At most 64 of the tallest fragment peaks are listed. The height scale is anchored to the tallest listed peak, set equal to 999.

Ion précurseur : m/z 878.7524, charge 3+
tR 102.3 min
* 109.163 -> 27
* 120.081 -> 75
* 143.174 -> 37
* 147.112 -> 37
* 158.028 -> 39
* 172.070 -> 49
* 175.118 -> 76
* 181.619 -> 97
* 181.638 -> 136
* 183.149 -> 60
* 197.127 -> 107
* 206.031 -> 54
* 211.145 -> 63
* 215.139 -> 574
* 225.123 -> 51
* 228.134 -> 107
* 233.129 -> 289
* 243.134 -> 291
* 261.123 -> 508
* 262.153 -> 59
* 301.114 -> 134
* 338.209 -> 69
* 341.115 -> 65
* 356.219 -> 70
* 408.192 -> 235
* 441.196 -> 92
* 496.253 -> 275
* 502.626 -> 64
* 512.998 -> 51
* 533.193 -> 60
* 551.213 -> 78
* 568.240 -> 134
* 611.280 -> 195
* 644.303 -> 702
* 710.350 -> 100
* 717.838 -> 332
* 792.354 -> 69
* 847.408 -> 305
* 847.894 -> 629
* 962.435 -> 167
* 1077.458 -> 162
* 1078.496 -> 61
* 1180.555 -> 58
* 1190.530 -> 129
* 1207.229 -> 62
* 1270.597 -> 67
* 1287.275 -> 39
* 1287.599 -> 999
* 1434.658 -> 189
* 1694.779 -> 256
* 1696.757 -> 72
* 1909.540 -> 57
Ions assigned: {"immonium F": 120.08, "internal NG": 172.07, "y(1)": 175.12, "internal LP-CO": 183.15, "internal LP": 211.15, "a(2)": 215.14, "b(2)-H2O": 225.12, "internal LN": 228.13, "internal PY-CO": 233.13, "b(2)": 243.13, "internal PY": 261.12, "y(2)": 262.15, "internal GNE": 301.11, "b(3)-H2O": 338.21, "b(3)": 356.22, "y(3)-NH3": 408.19, "internal PLDD": 441.20, "y(4)": 496.25, "y(5)": 611.28, "y(11)^2": 644.30, "y(6)": 710.35, "y(12)^2": 717.84, "y(7)": 847.41, "y(14)^2": 847.89, "y(8)": 962.44, "y(9)": 1077.46, "y(11)": 1287.60, "y(12)": 1434.66, "y(14)": 1694.78}
Leading candidate: EILNGNEGLPYFPLDDHVDAYSR
Confidence in the match: firm
Modifications: none; Formula: C118H172N30O39; Calculated monoisotopic mass: 2633.2398 Da; Error: -1.7 ppm; Intensity explained: 82%; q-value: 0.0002; Measured neutral mass: 2633.235 Da; Order not shown by the fragments: E1-I2, N4-L9, P10-Y11, P13-L14, A20-Y21

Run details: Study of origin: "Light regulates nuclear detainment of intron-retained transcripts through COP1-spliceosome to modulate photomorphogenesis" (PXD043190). Sample from Arabidopsis thaliana. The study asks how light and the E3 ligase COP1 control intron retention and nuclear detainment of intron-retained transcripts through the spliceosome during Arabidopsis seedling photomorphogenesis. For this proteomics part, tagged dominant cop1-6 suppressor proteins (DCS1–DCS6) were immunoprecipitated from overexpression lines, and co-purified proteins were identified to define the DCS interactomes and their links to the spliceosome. Sample details: genotype: DCS3 overexpression (HA tag); treatment: immunoprecipitation bait DCS3 (HA tag). Proteins were cut into peptides with trypsin. Spectra from Orbitrap Fusion, fragmentation method HCD.